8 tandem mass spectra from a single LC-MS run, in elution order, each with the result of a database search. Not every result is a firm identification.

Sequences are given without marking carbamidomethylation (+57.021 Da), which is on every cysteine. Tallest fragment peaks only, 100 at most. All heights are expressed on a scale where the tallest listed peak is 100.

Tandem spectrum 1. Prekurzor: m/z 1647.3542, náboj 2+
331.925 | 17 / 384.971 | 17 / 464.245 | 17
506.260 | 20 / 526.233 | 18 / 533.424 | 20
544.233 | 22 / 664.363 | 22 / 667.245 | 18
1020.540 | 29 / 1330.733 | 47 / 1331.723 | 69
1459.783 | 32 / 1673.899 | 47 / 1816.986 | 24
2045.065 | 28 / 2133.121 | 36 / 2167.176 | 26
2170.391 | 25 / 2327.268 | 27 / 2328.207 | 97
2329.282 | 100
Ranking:
1) GTSSTGALYQPVSGATAATIQPTIGAVQ[+0.9840]VTTSTR | 55%
Ion assignments:
| m/z | ion |
|---|---|
| 464.245 | y4 |
| 664.363 | y6 |
| 1020.540 | y10 |
| 1331.723 | y13 |
| 1459.783 | y14 |
| 1673.899 | y16 |
| 2045.065 | y21 |
| 2328.207 | y24 |
| 544.233 | b7-18 |

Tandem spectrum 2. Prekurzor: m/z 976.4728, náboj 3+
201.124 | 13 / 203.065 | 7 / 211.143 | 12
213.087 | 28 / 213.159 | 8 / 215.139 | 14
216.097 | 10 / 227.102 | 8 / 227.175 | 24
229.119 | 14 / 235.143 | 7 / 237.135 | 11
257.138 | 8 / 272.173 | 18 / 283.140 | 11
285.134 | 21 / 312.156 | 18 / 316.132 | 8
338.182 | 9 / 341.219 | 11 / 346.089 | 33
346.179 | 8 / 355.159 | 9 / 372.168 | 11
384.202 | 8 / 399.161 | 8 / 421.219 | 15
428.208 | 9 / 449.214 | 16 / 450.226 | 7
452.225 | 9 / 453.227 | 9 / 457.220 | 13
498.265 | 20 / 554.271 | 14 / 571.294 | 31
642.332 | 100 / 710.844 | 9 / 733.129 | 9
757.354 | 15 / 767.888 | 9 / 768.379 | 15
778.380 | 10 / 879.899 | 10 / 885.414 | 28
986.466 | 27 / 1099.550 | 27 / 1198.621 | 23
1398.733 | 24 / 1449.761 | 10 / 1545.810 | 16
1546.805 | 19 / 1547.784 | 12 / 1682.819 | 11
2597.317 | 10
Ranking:
1) IIDDDMTEPDVHFSIVLTGADAPNGAGR isolated at M+1 | 90%
Ion assignments:
| m/z | ion |
|---|---|
| 571.294 | y6 |
| 642.332 | y7 |
| 757.354 | y8 |
| 885.414 | y10 |
| 986.466 | y11 |
| 1099.550 | y12 |
| 1198.621 | y13 |
| 1398.733 | y15 |
| 1545.810 | y16 |
| 227.175 | b2 |
| 457.220 | y5-17 |
| 554.271 | y6-17 |
| 283.140 | internal-APN |
| 312.156 | internal-PDV |
| 346.089 | internal-DDD |
| 355.159 | internal-ADAP |
| 372.168 | internal-HFS |
| 384.202 | internal-VHF |
| 449.214 | internal-PDVH |
| 1546.805 | y16+i |

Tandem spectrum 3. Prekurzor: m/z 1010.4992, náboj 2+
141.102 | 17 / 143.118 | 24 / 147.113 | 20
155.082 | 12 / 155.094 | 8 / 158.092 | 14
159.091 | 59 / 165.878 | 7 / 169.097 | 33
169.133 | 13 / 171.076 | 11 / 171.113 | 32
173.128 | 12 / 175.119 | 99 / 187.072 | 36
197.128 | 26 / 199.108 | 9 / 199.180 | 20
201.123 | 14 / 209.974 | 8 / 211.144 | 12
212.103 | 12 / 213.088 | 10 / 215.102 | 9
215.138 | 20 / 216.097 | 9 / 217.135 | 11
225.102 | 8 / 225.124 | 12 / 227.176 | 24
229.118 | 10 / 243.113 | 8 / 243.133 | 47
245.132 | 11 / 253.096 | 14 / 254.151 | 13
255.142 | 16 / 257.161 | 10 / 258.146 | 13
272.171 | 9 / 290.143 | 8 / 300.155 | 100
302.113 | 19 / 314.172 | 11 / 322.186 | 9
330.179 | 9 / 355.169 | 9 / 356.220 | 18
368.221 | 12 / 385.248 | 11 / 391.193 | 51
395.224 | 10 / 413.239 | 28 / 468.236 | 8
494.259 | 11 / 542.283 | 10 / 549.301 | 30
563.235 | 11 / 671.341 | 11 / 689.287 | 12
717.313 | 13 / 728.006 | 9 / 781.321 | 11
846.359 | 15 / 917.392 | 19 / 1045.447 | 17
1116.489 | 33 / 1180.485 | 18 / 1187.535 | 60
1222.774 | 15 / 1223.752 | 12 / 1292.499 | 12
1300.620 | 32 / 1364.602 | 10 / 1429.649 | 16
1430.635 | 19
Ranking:
1) LGELLELAAQAEAM[+15.9949]GDTDR isolated at M+1 | 99%
Ion assignments:
| m/z | ion |
|---|---|
| 175.119 | y1 |
| 290.143 | y2 |
| 391.193 | y3 |
| 563.235 | y5 |
| 781.321 | y7 |
| 1180.485 | y11 |
| 1364.602 | y13 |
| 171.113 | b2 |
| 300.155 | b3 |
| 413.239 | b4 |
| 158.092 | y1-17 |
| 717.313 | y7-64 |
| 846.359 | y8-64 |
| 917.392 | y9-64 |
| 1045.447 | y10-64 |
| 1116.489 | y11-64 |
| 1187.535 | y12-64 |
| 1300.620 | y13-64 |
| 1429.649 | y14-64 |
| 395.224 | b4-18 |
| 143.118 | a2 |
| 314.172 | internal-ELA |
| 356.220 | internal-ELL |

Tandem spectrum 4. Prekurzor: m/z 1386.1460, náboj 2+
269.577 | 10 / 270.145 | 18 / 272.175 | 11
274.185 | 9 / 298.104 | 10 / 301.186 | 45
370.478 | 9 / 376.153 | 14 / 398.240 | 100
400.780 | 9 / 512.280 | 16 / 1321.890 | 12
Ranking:
1) LDM[+15.9949]AQDWATTNTLDFFDVSANPPGK isolated at M+1 | 55%
Ion assignments:
| m/z | ion |
|---|---|
| 301.186 | y3 |
| 398.240 | y4 |
| 512.280 | y5 |
| 376.153 | b3 |

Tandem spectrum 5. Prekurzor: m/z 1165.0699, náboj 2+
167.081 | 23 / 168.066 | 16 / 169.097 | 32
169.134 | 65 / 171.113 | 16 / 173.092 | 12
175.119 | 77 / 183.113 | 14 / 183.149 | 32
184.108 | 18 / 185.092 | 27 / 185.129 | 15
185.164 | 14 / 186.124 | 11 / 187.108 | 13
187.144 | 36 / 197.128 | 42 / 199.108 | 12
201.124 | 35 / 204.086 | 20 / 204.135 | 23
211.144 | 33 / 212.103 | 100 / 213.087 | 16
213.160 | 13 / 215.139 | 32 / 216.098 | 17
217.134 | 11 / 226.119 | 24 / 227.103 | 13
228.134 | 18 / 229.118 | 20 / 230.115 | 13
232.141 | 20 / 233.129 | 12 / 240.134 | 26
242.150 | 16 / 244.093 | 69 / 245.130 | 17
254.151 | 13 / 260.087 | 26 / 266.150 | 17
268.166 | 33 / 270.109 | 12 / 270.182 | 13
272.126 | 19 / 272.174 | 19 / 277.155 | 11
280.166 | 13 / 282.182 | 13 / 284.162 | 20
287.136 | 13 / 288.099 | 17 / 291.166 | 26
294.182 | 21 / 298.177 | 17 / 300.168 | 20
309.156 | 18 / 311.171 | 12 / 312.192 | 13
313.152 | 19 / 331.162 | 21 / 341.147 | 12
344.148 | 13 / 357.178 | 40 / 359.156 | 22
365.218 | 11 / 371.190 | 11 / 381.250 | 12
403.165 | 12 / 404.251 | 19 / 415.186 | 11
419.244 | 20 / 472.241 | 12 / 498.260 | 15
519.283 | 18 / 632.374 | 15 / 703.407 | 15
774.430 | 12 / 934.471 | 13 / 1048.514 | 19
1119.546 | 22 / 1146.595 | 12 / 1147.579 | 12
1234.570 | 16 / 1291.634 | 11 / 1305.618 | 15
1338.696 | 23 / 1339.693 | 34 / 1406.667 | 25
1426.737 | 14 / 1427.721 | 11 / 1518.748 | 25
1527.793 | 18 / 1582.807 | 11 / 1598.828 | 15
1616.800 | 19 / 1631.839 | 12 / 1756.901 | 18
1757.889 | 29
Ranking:
1) MSSPVPNPLTADACNAALDLSGK | 90%
Ion assignments:
| m/z | ion |
|---|---|
| 204.135 | y2 |
| 291.166 | y3 |
| 404.251 | y4 |
| 519.283 | y5 |
| 703.407 | y7 |
| 774.430 | y8 |
| 1048.514 | y10 |
| 1119.546 | y11 |
| 1234.570 | y12 |
| 1305.618 | y13 |
| 1406.667 | y14 |
| 1616.800 | y16 |
| 403.165 | b4 |
| 186.124 | y2-18 |
| 187.108 | y2-17 |
| 288.099 | b3-18 |

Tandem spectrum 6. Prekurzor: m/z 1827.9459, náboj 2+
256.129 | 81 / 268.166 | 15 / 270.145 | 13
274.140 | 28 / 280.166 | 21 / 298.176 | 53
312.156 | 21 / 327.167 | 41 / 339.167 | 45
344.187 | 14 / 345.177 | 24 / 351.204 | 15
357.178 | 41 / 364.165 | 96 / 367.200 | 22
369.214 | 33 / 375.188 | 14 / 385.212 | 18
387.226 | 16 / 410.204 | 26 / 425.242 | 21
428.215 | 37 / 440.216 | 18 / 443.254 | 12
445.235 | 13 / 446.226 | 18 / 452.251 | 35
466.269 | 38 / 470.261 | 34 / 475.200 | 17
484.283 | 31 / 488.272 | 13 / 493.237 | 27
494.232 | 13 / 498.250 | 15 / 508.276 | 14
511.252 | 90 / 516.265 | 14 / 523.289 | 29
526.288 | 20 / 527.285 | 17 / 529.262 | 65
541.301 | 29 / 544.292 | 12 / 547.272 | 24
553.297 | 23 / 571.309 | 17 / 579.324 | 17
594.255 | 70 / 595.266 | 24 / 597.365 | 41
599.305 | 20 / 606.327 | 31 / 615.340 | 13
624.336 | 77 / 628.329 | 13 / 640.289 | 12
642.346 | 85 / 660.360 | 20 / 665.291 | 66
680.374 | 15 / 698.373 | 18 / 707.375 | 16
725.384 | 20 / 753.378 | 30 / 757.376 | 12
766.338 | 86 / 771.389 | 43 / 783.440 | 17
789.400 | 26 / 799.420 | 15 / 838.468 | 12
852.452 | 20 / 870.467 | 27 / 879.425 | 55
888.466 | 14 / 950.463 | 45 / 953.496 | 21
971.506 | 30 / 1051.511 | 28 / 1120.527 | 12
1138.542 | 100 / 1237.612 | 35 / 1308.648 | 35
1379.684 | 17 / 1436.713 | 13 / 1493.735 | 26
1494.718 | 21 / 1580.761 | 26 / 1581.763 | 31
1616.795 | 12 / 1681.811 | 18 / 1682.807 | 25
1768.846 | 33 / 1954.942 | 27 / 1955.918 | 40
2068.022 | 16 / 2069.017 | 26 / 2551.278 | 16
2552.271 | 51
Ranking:
1) ATTATTIEVTLPVTSVIWSTSGGAAVSTALTATECGK isolated at M+2 | 99%
Ion assignments:
| m/z | ion |
|---|---|
| 364.165 | y3 |
| 594.255 | y5 |
| 665.291 | y6 |
| 766.338 | y7 |
| 879.425 | y8 |
| 950.463 | y9 |
| 1051.511 | y10 |
| 1138.542 | y11 |
| 1237.612 | y12 |
| 1308.648 | y13 |
| 1379.684 | y14 |
| 1436.713 | y15 |
| 1493.735 | y16 |
| 1580.761 | y17 |
| 1681.811 | y18 |
| 1768.846 | y19 |
| 2068.022 | y21 |
| 2551.278 | y26 |
| 274.140 | b3 |
| 345.177 | b4 |
| 446.226 | b5 |
| 547.272 | b6 |
| 660.360 | b7 |
| 789.400 | b8 |
| 888.466 | b9 |
| 475.200 | y4-18 |
| 1120.527 | y11-18 |
| 256.129 | b3-18 |
| 327.167 | b4-18 |
| 428.215 | b5-18 |
| 529.262 | b6-18 |
| 642.346 | b7-18 |
| 771.389 | b8-18 |
| 971.506 | b10-18 |
| 280.166 | internal-PVT-18 |
| 298.176 | internal-PVT |
| 375.188 | internal-TTAT |
| 387.226 | internal-ATTI |
| 443.254 | internal-TIEV |
| 597.365 | internal-PVTSVI |
| 1581.763 | y17+i |
| 1682.807 | y18+i |
| 2069.017 | y21+i |
| 2552.271 | y26+i |

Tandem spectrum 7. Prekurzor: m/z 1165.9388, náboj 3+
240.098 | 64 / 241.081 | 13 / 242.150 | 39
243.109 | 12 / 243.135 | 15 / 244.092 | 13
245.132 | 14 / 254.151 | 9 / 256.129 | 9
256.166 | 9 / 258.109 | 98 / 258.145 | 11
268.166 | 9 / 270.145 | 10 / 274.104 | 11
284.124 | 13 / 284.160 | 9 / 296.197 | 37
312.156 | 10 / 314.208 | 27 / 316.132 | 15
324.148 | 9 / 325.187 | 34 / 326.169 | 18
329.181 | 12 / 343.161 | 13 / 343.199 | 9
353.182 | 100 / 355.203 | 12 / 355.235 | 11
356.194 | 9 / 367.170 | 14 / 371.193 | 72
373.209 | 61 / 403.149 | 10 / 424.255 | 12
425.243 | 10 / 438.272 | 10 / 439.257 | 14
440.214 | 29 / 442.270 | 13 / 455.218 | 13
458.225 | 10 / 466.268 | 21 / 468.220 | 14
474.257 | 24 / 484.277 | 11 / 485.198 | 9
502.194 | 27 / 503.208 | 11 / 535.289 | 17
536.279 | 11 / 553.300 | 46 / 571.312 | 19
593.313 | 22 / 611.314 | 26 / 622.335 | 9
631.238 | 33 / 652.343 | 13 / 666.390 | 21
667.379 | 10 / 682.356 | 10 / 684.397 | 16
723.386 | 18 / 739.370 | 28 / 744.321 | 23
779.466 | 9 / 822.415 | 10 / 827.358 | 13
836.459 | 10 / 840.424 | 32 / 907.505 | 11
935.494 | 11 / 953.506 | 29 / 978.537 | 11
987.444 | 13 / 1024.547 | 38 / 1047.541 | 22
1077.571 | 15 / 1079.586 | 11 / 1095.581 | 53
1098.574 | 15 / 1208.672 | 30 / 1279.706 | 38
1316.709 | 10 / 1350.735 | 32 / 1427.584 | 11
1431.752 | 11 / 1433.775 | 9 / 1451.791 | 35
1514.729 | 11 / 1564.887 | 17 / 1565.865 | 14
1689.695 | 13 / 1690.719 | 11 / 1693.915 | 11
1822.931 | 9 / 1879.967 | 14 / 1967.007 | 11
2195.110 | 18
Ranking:
1) EQLLSLLQSTGEPMSGEELTAALAALTGAHTPEK isolated at M+2 | 95%
Ion assignments:
| m/z | ion |
|---|---|
| 373.209 | y3 |
| 474.257 | y4 |
| 611.314 | y5 |
| 682.356 | y6 |
| 739.370 | y7 |
| 840.424 | y8 |
| 953.506 | y9 |
| 1024.547 | y10 |
| 1095.581 | y11 |
| 1208.672 | y12 |
| 1279.706 | y13 |
| 1350.735 | y14 |
| 1451.791 | y15 |
| 1564.887 | y16 |
| 1693.915 | y17 |
| 1879.967 | y19 |
| 1967.007 | y20 |
| 2195.110 | y22 |
| 258.109 | b2 |
| 371.193 | b3 |
| 484.277 | b4 |
| 571.312 | b5 |
| 684.397 | b6 |
| 258.145 | y2-18 |
| 355.203 | y3-18 |
| 593.313 | y5-18 |
| 822.415 | y8-18 |
| 935.494 | y9-18 |
| 1077.571 | y11-18 |
| 1433.775 | y15-18 |
| 240.098 | b2-18 |
| 241.081 | b2-17 |
| 353.182 | b3-18 |
| 466.268 | b4-18 |
| 553.300 | b5-18 |
| 666.390 | b6-18 |
| 779.466 | b7-18 |
| 343.199 | a3 |
| 242.150 | internal-QL |
| 243.135 | internal-EL |
| 256.166 | internal-AAL |
| 274.104 | internal-SGE |
| 284.124 | internal-GEP |
| 296.197 | internal-LLS-18 |
| 314.208 | internal-LLS |
| 316.132 | internal-PMS |
| 329.181 | internal-LQS |
| 355.235 | internal-QLL |
| 367.170 | internal-TGAH |
| 403.149 | internal-SGEE |
| 442.270 | internal-QLLS |
| 502.194 | internal-PMSGE |
| 631.238 | internal-PMSGEE |

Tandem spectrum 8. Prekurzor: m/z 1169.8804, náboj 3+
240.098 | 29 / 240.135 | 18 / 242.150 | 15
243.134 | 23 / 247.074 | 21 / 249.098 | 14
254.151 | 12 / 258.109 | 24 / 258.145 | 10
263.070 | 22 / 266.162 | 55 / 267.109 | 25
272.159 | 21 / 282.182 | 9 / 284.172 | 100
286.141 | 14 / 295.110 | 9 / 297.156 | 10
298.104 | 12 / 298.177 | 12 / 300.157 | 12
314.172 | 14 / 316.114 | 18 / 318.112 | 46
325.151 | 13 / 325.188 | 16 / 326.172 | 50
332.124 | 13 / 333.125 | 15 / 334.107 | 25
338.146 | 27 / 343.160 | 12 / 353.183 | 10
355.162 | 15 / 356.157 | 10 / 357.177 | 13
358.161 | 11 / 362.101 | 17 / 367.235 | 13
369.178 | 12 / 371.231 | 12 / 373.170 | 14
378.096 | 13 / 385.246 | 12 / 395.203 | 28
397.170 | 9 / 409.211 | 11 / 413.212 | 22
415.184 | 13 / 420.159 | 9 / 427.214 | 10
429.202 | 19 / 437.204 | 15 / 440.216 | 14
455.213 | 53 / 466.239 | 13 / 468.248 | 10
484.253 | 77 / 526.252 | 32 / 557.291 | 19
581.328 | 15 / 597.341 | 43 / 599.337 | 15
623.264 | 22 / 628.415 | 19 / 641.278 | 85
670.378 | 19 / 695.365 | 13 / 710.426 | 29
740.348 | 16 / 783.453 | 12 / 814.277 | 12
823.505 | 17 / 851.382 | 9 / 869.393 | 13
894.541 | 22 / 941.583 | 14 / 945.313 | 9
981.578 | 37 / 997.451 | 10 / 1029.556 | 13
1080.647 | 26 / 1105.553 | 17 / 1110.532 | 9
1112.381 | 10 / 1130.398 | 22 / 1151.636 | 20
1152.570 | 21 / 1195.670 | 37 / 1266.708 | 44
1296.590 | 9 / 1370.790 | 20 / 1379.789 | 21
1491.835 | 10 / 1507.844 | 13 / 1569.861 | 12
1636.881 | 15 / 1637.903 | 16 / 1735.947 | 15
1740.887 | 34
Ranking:
1) AMDM[+15.9949]DSFMGQPDLEADVEQLADVSALLIAEHK isolated at M+2 | 50%
2) AM[+15.9949]DMDSFMGQPDLEADVEQLADVSALLIAEHK isolated at M+2 | 35%
3) AMDMDSFM[+15.9949]GQPDLEADVEQLADVSALLIAEHK isolated at M+2 | 10%
Ion assignments, taking the likeliest candidate:
| m/z | ion |
|---|---|
| 284.172 | y2 |
| 413.212 | y3 |
| 484.253 | y4 |
| 597.341 | y5 |
| 710.426 | y6 |
| 823.505 | y7 |
| 894.541 | y8 |
| 981.578 | y9 |
| 1080.647 | y10 |
| 1195.670 | y11 |
| 1266.708 | y12 |
| 1379.789 | y13 |
| 1507.844 | y14 |
| 1636.881 | y15 |
| 1735.947 | y16 |
| 318.112 | b3 |
| 814.277 | b7 |
| 945.313 | b8 |
| 1130.398 | b10 |
| 266.162 | y2-18 |
| 395.203 | y3-18 |
| 466.239 | y4-18 |
| 1112.381 | b10-18 |
| 240.135 | internal-VSA-18 |
| 254.151 | internal-SAL-18 |
| 258.145 | internal-VSA |
| 272.159 | internal-SAL |
| 286.141 | internal-ADV |
| 298.104 | internal-EAD-18 |
| 300.157 | internal-LAD |
| 314.172 | internal-LEA |
| 316.114 | internal-EAD |
| 326.172 | internal-PDL |
| 338.146 | internal-AEH |
| 357.177 | internal-VEQ |
| 358.161 | internal-DLE |
| 371.231 | internal-VSAL |
| 373.170 | internal-ADVS |
| 378.096 | internal-DM[+15.9949]D |
| 385.246 | internal-SALL |
| 415.184 | internal-EADV |
| 429.202 | internal-DLEA |
| 455.213 | internal-PDLE |
| 526.252 | internal-PDLEA |
| 641.278 | internal-PDLEAD |

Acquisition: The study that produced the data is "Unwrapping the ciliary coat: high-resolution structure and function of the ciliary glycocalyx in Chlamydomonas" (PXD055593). The material is from Chlamydomonas reinhardtii. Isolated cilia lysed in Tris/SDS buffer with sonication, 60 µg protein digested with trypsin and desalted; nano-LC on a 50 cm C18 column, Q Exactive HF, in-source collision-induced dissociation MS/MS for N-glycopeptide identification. The protease used was trypsin. Which instrument and fragmentation? Q Exactive HF and HCD.